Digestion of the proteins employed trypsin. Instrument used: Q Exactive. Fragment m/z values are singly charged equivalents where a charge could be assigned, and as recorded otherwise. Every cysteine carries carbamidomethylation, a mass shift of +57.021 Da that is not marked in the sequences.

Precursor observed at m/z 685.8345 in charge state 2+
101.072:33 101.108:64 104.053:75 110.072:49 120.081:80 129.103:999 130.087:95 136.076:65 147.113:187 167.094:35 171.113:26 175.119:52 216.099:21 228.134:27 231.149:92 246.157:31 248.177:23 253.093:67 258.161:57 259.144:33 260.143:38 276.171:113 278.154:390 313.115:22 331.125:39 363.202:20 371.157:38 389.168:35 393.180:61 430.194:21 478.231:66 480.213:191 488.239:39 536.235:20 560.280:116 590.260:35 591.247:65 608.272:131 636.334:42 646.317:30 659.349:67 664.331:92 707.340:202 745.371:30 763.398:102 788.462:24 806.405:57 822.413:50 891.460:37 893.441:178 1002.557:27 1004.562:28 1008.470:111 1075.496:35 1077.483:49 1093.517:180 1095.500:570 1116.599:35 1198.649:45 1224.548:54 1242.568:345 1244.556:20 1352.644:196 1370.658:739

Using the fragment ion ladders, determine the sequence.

For precursor m/z 685.8345 and charge 2+: neutral mass 1369.654 Da.

For the y series, read from the C-terminus and start from water plus a proton (19.018):
y1 147.113: +128.095 = K
y2 278.154: +131.041 = M
y3 393.180: +115.026 = D
y4 480.213: +87.033 = S
y5 608.272: +128.059 = Q
y6 707.340: +99.068 = V
y7 806.405: +99.065 = V
y8 893.441: +87.036 = S
y9 1008.470: +115.029 = D
y10 1095.500: +87.030 = S
y11 1242.568: +147.068 = F
Last y ion to whole peptide (MH+): 128.09 = K

The b ladder begins at 1.007 (a proton) and is read from the N-terminus:
b2 276.171: +275.164 = perhaps F + K (order unknown)
b3 363.202: +87.031 = S
b4 478.231: +115.029 = D
b6 664.331: +186.100 = perhaps S + V (order unknown)
b7 763.398: +99.067 = V
b8 891.460: +128.062 = Q
b10 1093.517: +202.057 = perhaps D + S (order unknown)
b11 1224.548: +131.031 = M
From the end of the b ladder to the whole peptide (MH+, less water): 128.10 = K

KFSDSVVQSDMK matches; calculated mass 1369.655 Da.

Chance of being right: 0.99
Identified fragments:
147.11	y(1)
278.15	y(2)
393.18	y(3)
480.21	y(4)
608.27	y(5)
707.34	y(6)
806.41	y(7)
893.44	y(8)
1008.47	y(9)
1095.50	y(10)
1242.57	y(11)
276.17	b(2)
363.20	b(3)
478.23	b(4)
664.33	b(6)
763.40	b(7)
891.46	b(8)
1093.52	b(10)
1224.55	b(11)
129.10	y(1)-H2O
130.09	y(1)-NH3
260.14	y(2)-H2O
590.26	y(5)-H2O
591.25	y(5)-NH3
1077.48	y(10)-H2O
258.16	b(2)-H2O
259.14	b(2)-NH3
646.32	b(6)-H2O
101.11	a(1)
248.18	a(2)
636.33	a(6)
1370.66	p
216.10	internal QS
228.13	internal VQ
313.12	internal QSD-H2O
331.13	internal QSD
389.17	internal SDSV
430.19	internal VQSD
101.07	immonium Q
104.05	immonium M
120.08	immonium F